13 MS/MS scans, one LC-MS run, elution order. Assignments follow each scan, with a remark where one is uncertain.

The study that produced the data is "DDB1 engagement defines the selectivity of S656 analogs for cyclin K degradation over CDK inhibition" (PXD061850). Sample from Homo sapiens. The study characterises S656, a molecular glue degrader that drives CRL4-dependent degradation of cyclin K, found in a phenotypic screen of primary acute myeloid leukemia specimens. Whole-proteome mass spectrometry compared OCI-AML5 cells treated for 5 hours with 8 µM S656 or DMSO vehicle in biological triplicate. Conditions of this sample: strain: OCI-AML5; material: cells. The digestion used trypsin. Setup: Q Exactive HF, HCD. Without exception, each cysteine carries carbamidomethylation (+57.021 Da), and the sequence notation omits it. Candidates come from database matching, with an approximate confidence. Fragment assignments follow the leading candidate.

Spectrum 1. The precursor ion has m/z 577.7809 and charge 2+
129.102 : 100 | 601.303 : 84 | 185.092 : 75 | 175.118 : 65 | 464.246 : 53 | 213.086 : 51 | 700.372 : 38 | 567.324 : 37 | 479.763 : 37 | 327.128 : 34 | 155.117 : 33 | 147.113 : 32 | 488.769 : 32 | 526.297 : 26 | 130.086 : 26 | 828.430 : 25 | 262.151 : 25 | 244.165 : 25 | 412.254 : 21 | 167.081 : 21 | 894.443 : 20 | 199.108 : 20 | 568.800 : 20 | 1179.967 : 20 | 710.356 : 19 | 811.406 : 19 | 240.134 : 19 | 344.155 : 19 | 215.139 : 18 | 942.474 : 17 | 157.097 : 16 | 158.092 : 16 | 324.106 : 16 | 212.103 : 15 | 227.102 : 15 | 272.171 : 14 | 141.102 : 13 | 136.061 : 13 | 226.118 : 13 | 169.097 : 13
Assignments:
158.092,y1-NH3
175.118,y1
185.092,a2
213.086,b2
327.128,b3
464.246,y4
601.303,y5
700.372,y6
811.406,y7-NH3
828.430,y7
942.474,y8
Proposed peptide: [+26.0157]-DANQVHSTTR
Est. probability: 80%

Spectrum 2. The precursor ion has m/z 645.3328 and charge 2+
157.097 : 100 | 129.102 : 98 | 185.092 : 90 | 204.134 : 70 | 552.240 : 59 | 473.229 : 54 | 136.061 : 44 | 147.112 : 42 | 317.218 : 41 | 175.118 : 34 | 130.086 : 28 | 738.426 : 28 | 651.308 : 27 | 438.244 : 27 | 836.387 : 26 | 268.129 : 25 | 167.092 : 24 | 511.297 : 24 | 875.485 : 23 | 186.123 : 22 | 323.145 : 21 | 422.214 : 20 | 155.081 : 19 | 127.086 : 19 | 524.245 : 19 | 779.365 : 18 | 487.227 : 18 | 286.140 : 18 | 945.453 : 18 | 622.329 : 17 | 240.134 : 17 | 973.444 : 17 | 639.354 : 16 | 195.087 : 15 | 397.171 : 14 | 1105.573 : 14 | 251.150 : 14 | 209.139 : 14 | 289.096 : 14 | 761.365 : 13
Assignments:
129.102,y1-H2O
130.086,y1-NH3
147.112,y1
157.097,a2
167.092,int(GH-CO)
185.092,b2
186.123,y2-H2O
195.087,int(GH)
204.134,y2
251.150,int(HL)
268.129,b3-H2O
286.140,b3
317.218,y3
323.145,int(QGH)
397.171,b4-H2O
422.214,int(HVQG)
438.244,y8++
487.227,b9++
511.297,y5
524.245,a5
552.240,b5
622.329,y6-NH3
639.354,y6
651.308,b6
738.426,y7
779.365,b7
836.387,b8
875.485,y8
945.453,a9
973.444,b9
1105.573,y10
Proposed peptide: [+26.0157]-SATEHVQGHLGK
Est. probability: 85%
Modified residues: an acetaldehyde adduct on the N-terminus
Error: -1.0 ppm
Intensity explained: 81%
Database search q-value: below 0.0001
Source protein: Beta-adrenergic receptor kinase 1 (GRK2, P25098)

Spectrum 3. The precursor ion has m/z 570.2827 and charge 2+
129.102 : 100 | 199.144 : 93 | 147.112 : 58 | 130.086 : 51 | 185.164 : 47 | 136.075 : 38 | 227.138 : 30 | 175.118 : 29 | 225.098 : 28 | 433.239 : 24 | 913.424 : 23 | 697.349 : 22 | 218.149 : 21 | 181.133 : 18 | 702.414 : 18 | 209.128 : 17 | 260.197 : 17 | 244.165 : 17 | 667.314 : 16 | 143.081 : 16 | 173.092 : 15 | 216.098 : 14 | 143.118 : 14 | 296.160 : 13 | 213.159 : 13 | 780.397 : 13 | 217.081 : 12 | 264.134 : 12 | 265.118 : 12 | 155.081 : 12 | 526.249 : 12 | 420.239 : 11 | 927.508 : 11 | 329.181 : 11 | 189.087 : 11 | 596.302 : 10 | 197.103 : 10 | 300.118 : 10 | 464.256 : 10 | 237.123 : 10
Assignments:
129.102,y1-H2O
130.086,y1-NH3
136.075,Y immonium
147.112,y1
189.087,int(SE-CO)
199.144,a2
209.128,b2-H2O
216.098,int(SQ)
217.081,int(SE)
218.149,y2
227.138,b2
237.123,int(TY-CO)
265.118,int(TY)
296.160,b3-H2O
329.181,y3-NH3
433.239,y4
526.249,b5-H2O
596.302,y5
697.349,y6
913.424,y8
Proposed peptide: [+26.0157]-LSSETYSQAK
Est. probability: 90%
Modified residues: an acetaldehyde adduct on the N-terminus
Error: +0.2 ppm
Intensity explained: 63%
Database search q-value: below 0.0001
Source protein: RNA cytosine C(5)-methyltransferase NSUN2 (NSUN2, Q08J23)

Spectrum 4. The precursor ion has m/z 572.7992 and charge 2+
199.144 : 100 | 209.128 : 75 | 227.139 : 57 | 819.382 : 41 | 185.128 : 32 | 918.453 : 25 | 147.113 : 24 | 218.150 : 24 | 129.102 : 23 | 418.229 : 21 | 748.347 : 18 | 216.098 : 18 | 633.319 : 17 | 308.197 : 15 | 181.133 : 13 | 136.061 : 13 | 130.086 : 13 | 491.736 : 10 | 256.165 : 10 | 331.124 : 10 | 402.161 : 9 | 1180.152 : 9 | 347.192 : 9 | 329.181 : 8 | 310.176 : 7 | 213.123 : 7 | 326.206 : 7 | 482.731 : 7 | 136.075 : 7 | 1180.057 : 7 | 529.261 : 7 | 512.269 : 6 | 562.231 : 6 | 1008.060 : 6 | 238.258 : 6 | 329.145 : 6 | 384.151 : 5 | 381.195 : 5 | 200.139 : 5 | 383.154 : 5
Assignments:
129.102,y1-H2O
130.086,y1-NH3
147.113,y1
199.144,a2
200.139,y2-H2O
209.128,b2-H2O
216.098,int(SQ)
218.150,y2
227.139,b2
308.197,b3-H2O
326.206,b3
329.145,int(QAE)
329.181,y3-H2O
331.124,int(DSQ)
347.192,y3
402.161,int(ADSQ)
418.229,y4
512.269,b5
529.261,y5-NH3
633.319,y6
748.347,y7
819.382,y8
918.453,y9
Proposed peptide: [+26.0157]-LSVADSQAEAK
Est. probability: 90%
Modified residues: an acetaldehyde adduct on the N-terminus
Error: +5.8 ppm
Intensity explained: 77%
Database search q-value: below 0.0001
Source protein: Stalled ribosome sensor GCN1 (GCN1, Q92616)

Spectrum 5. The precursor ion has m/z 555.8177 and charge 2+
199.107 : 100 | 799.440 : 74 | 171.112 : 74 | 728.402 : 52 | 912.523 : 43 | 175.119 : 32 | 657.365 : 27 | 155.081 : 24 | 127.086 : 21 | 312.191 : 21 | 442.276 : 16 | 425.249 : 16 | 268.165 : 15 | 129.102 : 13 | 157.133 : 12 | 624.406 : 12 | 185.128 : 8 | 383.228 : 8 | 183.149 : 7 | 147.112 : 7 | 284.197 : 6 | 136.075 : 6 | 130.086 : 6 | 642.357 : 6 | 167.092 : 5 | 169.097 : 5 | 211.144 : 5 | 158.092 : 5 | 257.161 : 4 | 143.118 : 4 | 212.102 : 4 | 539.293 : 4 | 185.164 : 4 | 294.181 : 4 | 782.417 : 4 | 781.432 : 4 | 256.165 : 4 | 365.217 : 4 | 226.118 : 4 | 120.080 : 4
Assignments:
157.133,int(AL-CO)
158.092,y1-NH3
169.097,int(PA)
171.112,a2
175.119,y1
185.128,int(AL)
199.107,b2
212.102,int(NP)
256.165,int(ALA)
257.161,y2-NH3
268.165,int(PAV)
284.197,a3
294.181,b3-H2O
312.191,b3
365.217,b4-H2O
383.228,b4
425.249,y4-NH3
442.276,y4
539.293,y5-NH3
657.365,y6
728.402,y7
781.432,y8-H2O
782.417,y8-NH3
799.440,y8
912.523,y9
Proposed peptide: [+26.0157]-TALAATNPAVR
Est. probability: 65%

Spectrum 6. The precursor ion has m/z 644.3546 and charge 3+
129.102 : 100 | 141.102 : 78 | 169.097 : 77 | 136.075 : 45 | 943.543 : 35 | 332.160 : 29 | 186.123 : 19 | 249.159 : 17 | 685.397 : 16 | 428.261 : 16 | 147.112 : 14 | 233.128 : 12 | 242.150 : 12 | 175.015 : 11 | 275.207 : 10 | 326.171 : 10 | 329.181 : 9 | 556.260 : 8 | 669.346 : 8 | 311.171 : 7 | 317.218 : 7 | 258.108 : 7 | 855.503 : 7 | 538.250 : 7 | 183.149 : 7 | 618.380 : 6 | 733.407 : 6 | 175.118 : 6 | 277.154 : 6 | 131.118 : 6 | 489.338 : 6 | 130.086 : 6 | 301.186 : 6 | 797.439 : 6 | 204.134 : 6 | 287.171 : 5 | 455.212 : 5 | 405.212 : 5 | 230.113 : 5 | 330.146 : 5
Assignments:
129.102,y1-H2O
130.086,y1-NH3
136.075,Y immonium
141.102,a2
147.112,y1
169.097,b2
186.123,int(GK)
230.113,int(QE-CO)
242.150,int(LQ)
249.159,int(YL-CO)
258.108,int(QE)
275.207,y2
277.154,int(YL)
287.171,int(TGK)
326.171,int(PLD)
332.160,b3
405.212,int(YLQ)
455.212,int(PLDE)
489.338,y4
556.260,int(PLDET)
618.380,y5
669.346,int(PLDETL)
733.407,y6
943.543,y8
Proposed peptide: [+26.0157]-AAYLQETGKPLDETLKK
Est. probability: 85%
Modified residues: an acetaldehyde adduct on the N-terminus
Error: +0.4 ppm
Intensity explained: 80%
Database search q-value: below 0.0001
Source protein: Annexin A1 (ANXA1, P04083)

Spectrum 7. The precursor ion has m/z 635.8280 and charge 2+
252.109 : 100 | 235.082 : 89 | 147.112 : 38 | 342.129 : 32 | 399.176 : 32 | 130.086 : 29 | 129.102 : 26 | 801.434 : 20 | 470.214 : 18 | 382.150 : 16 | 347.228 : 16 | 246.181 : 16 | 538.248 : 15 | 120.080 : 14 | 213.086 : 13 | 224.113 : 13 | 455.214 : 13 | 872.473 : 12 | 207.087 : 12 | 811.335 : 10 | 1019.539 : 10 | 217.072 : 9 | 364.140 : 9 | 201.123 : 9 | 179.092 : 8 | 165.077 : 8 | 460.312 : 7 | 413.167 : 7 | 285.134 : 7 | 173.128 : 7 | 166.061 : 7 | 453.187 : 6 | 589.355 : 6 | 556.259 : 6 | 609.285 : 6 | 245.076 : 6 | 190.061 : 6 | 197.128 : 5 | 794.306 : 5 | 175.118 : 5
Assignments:
120.080,F immonium
129.102,y1-H2O
130.086,y1-NH3
147.112,y1
173.128,int(TV-CO)
201.123,int(TV)
213.086,int(PD)
224.113,a2
235.082,b2-NH3
245.076,int(DE)
246.181,y2
252.109,b2
285.134,int(HF)
342.129,int(PDE)
347.228,y3
382.150,b3-NH3
399.176,b3
413.167,int(APDE)
453.187,b4-NH3
455.214,int(PDEL)
460.312,y4
470.214,b4
556.259,int(PDELT)
589.355,y5
794.306,b7-NH3
801.434,y7
811.335,b7
872.473,y8
1019.539,y9
Proposed peptide: NHFAPDELTVK
Est. probability: 99%
Modified residues: none
Elemental formula: C57H87N15O18
Error: +4.8 ppm
Intensity explained: 87%
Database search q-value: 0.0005
Source protein: Heat shock protein beta-1 (HSPB1, P04792)

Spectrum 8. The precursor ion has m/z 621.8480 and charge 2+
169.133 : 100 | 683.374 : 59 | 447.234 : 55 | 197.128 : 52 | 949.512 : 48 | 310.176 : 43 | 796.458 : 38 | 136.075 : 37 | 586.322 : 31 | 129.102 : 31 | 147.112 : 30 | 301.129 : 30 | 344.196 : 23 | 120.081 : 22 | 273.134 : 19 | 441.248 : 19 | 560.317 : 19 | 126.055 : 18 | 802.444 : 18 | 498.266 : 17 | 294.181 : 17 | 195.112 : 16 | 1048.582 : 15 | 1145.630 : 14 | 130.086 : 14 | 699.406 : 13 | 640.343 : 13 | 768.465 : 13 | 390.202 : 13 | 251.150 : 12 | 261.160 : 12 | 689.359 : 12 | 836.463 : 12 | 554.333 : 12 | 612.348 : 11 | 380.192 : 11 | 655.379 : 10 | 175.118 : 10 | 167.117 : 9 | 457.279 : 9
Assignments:
120.081,F immonium
129.102,y1-H2O
130.086,y1-NH3
136.075,Y immonium
147.112,y1
167.117,a2
169.133,int(PV-CO)
195.112,b2
197.128,int(PV)
251.150,int(IH)
261.160,int(FL)
273.134,int(HY-CO)
294.181,b3
301.129,int(HY)
310.176,y2
344.196,int(PVF)
380.192,int(EIH)
390.202,int(FLE)
441.248,b4
447.234,y3
457.279,int(PVFL)
554.333,b5
560.317,y4
586.322,int(PVFLE)
655.379,a6
683.374,b6
689.359,y5
699.406,int(PVFLEI)
768.465,a7
796.458,b7
802.444,y6
949.512,y7
1048.582,y8
1145.630,y9
Proposed peptide: PPVFLEIHYK
Est. probability: 99%
Modified residues: none
Elemental formula: C62H91N13O14
Error: +0.5 ppm
Intensity explained: 91%
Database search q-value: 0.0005
Source protein: Cytosol aminopeptidase (LAP3, P28838)

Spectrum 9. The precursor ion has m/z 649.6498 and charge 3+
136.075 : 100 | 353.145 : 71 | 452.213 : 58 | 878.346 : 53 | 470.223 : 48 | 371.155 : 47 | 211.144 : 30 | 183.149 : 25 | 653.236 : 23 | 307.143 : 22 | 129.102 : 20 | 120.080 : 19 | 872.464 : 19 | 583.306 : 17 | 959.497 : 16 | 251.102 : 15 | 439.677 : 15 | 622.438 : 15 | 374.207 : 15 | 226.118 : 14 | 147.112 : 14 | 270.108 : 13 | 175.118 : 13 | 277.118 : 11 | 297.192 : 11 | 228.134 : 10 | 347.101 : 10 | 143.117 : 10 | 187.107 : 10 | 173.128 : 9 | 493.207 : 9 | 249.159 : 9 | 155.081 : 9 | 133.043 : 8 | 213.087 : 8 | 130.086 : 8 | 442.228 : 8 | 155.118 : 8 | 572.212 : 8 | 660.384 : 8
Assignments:
129.102,y1-H2O
130.086,y1-NH3
133.043,C(cam) immonium
136.075,Y immonium
147.112,y1
155.081,b2
183.149,int(IP-CO)
211.144,int(IP)
226.118,int(PQ)
270.108,b3
307.143,y2
347.101,int(CGE)
353.145,b4-H2O
371.155,b4
374.207,int(PLY)
439.677,y7++
442.228,a5
452.213,b5-H2O
470.223,b5
493.207,y4
572.212,int(PQCGE)
583.306,b6
653.236,y5
878.346,y7
Proposed peptide: [+26.0157]-AGDTVIPLYIPQCGECK
Est. probability: 90%
Modified residues: an acetaldehyde adduct on the N-terminus
Error: -0.1 ppm
Intensity explained: 77%
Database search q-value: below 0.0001
Source protein: Alcohol dehydrogenase class-3 (ADH5, P11766)

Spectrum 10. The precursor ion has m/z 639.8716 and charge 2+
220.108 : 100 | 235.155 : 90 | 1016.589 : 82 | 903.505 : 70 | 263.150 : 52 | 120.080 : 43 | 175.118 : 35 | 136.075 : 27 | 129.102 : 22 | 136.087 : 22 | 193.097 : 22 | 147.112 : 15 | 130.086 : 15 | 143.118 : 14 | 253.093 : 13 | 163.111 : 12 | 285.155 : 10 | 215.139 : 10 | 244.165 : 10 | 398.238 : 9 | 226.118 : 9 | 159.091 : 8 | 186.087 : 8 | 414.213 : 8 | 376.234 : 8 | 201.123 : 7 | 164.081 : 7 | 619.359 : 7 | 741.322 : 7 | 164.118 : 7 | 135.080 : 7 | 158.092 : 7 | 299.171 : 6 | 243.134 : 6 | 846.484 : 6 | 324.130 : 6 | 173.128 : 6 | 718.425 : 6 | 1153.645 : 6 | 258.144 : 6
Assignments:
158.092,y1-NH3
173.128,int(SI-CO)
175.118,y1
186.087,int(GQ)
201.123,int(SI)
235.155,a2
263.150,b2
285.155,int(GQV)
299.171,int(IGQ)
376.234,b3
398.238,int(IGQV)
619.359,y5
718.425,y6
846.484,y7
903.505,y8
1016.589,y9
1153.645,y10
Proposed peptide: [+26.0157]-VHIGQVIMSIR
Est. probability: 90%
Modified residues: an acetaldehyde adduct on the N-terminus
Error: +0.7 ppm
Intensity explained: 51%
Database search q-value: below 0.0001

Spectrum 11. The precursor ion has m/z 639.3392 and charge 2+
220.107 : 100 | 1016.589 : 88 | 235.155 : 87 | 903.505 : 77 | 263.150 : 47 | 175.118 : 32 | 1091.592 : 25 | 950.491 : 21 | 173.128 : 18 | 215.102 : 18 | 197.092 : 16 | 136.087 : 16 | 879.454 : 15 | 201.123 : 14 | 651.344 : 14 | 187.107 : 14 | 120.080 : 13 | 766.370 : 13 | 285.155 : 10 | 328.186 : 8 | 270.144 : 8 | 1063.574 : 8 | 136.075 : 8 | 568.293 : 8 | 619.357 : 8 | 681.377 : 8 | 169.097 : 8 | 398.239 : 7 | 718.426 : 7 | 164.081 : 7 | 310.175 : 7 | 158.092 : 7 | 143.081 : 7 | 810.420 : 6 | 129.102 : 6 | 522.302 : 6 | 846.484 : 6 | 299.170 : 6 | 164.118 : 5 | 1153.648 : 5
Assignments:
120.080,F immonium
158.092,y1-NH3
175.118,y1
187.107,a2
197.092,b2-H2O
215.102,b2
310.175,b3-H2O
328.186,b3
522.302,y4
651.344,y5
766.370,y6
879.454,y7
950.491,y8
1063.574,y9
Proposed peptide: [+26.0157]-TSLALDESLFR
Est. probability: 80%

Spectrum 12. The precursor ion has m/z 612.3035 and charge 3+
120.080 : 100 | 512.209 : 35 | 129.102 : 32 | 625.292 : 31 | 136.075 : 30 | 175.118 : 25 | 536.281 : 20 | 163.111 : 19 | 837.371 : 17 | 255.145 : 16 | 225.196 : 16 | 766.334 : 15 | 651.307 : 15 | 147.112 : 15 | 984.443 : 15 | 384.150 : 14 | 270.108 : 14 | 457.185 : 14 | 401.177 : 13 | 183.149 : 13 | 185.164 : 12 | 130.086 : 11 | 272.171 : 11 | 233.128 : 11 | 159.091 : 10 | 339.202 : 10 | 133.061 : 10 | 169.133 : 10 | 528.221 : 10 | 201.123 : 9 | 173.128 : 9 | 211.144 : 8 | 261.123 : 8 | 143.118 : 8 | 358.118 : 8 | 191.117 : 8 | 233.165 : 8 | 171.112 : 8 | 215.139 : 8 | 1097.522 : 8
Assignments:
120.080,F immonium
136.075,Y immonium
175.118,y1
233.128,int(YP-CO)
255.145,y2-NH3
261.123,int(YP)
270.108,b2
272.171,y2
384.150,b3
512.209,b4
536.281,y4
625.292,b5
651.307,y5
766.334,y6
837.371,y7
984.443,y8
1097.522,y9
Proposed peptide: [+26.0157]-NENQLIIFADDTYPR
Est. probability: 90%
Modified residues: an acetaldehyde adduct on the N-terminus
Error: -0.6 ppm
Intensity explained: 59%
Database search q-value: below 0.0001
Source protein: Splicing factor 3B subunit 3 (SF3B3, Q15393)

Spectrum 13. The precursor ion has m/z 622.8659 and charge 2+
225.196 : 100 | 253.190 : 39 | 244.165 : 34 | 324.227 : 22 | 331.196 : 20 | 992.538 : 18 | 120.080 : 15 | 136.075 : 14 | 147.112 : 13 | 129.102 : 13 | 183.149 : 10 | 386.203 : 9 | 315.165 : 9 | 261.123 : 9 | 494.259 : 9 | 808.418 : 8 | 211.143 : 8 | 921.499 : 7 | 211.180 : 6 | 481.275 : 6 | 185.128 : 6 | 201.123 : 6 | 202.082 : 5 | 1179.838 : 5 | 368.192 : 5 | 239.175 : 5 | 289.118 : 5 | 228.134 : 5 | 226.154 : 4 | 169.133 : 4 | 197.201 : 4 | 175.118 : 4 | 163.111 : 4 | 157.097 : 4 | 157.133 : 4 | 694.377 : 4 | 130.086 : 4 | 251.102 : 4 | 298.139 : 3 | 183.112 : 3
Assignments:
129.102,y1-H2O
130.086,y1-NH3
136.075,Y immonium
147.112,y1
157.133,int(LA-CO)
183.112,int(SL-H2O)
185.128,int(LA)
201.123,int(SL)
202.082,int(NS)
225.196,a2
226.154,y2-H2O
228.134,int(LN)
244.165,y2
251.102,int(YS)
253.190,b2
315.165,int(LNS)
324.227,b3
331.196,y3
386.203,int(ALNS)
494.259,y4
694.377,y6
808.418,y7
921.499,y8
992.538,y9
Proposed peptide: [+26.0157]-LLALNSLYSPK
Est. probability: 85%
Modified residues: an acetaldehyde adduct on the N-terminus
Error: -0.3 ppm
Intensity explained: 79%
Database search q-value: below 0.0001
Source protein: DNA-dependent protein kinase catalytic subunit (PRKDC, P78527)